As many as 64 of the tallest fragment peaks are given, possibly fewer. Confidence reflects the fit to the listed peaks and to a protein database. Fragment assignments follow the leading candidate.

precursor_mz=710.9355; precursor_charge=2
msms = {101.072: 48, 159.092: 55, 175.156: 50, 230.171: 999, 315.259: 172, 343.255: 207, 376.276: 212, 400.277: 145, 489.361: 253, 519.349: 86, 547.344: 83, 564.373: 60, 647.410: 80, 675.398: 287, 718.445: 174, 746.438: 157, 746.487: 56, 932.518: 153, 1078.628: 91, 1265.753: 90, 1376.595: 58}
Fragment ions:
- 376.276: y1 +K[+229.1629]
- 489.361: y2 +L
- 746.487: y4 +AW
- 1078.628: y7 +GFQ
- 343.255: b1 +[+229.1629]-L
- 400.277: b2 +G
- 547.344: b3 +F
- 675.398: b4 +Q
- 746.438: b5 +A
- 932.518: b6 +W
- 315.259: a1
- 519.349: a3
- 647.410: a4
- 718.445: a5
- 101.072: imm(Q)
- 159.092: imm(W)
- 230.171: intact tag
Sequence: [+229.1629]-LGFQAWLK[+229.1629] (0.99)
Mods: a TMT 6/10/11-plex tag on the N-terminus and a TMT 6/10/11-plex tag on K8
Precursor mass error: -5.6 ppm
Bond coverage: 7 of 7
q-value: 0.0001
Protein's organism: Danio rerio
Measured neutral mass: 1419.856 Da
Order taken from the database: none

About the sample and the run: Species: Danio rerio. Experimental condition: material: liver; time: 21 days exposure. Digested with trypsin. Mass spectrometer used: Q Exactive.